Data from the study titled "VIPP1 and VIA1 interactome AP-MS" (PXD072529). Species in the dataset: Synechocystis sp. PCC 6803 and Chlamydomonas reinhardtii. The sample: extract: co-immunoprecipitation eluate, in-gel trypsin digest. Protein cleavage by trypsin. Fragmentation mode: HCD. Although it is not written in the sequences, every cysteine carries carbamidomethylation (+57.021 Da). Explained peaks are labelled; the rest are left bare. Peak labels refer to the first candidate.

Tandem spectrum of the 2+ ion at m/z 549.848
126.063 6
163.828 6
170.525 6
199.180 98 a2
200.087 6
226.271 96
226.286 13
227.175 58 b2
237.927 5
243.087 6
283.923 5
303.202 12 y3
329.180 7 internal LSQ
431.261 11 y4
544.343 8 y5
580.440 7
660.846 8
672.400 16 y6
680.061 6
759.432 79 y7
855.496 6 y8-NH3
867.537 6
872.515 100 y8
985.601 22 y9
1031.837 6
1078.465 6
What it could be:
- LLLSQLQGVK: 0.99
Elemental formula: C50H91N13O14; Calculated mass: 1097.6808 Da; Matched intensity: 69%; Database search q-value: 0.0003; Protein match: CTLH domain-containing protein (CHLRE_03g144867v5, A0A2K3DV87); Protein's organism: Chlamydomonas reinhardtii; Neutral mass: 1097.681 Da